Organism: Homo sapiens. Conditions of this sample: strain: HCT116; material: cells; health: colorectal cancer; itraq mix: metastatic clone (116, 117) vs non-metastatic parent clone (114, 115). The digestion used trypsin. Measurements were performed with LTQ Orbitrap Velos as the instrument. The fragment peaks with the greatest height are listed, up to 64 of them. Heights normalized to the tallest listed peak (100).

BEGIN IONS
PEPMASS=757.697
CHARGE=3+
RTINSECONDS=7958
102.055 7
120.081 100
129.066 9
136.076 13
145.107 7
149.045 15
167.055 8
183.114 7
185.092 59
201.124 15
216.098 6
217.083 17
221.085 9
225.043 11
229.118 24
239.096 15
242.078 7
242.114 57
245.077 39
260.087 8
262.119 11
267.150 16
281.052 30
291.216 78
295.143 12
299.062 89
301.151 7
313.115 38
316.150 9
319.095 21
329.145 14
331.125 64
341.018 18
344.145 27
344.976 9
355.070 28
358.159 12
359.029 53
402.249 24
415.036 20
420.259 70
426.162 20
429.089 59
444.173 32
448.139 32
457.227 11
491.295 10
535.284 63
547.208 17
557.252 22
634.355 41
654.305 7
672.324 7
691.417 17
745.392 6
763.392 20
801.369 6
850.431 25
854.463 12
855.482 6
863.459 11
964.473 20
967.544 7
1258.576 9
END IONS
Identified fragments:
102.055,imm E
120.081,imm F
129.066,internal-AG
185.092,b2
201.124,internal-DL-CO
216.098,internal-AGS
217.083,internal-SE
229.118,internal-DL
242.078,internal-GSD-H2O
242.114,b3
245.077,internal-DE
260.087,internal-GSD
262.119,internal-FN
267.150,internal-FF-CO
291.216,y1
295.143,internal-FF
301.151,a4
313.115,internal-NSE-H2O
316.150,internal-SDL
329.145,b4
331.125,internal-NSE
344.145,internal-DEV
358.159,internal-LDE
402.249,y2-H2O
420.259,y2
426.162,b5-H2O
444.173,b5
457.227,internal-DLLD
535.284,y3
557.252,b6
634.355,y4
745.392,y5-H2O
763.392,y5
801.369,y12^2+
850.431,y6
964.473,y7
Top hit: (ac)-AAGSDLLDEVFFNSEVDEK(itraq4)
Reliability: high
PTMs: acetylation on the N-terminus and an iTRAQ 4-plex tag on K19
Formula: C97[13C]3H151N22[15N]O37
Calculated mass: 2270.0712 Da
Matched intensity: 65%
Bond coverage: 13 of 18
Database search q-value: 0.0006
From protein: Transcription initiation factor TFIID subunit 4 (TAF4, O00268)
Protein positions: 2-20
Protein's organism: Homo sapiens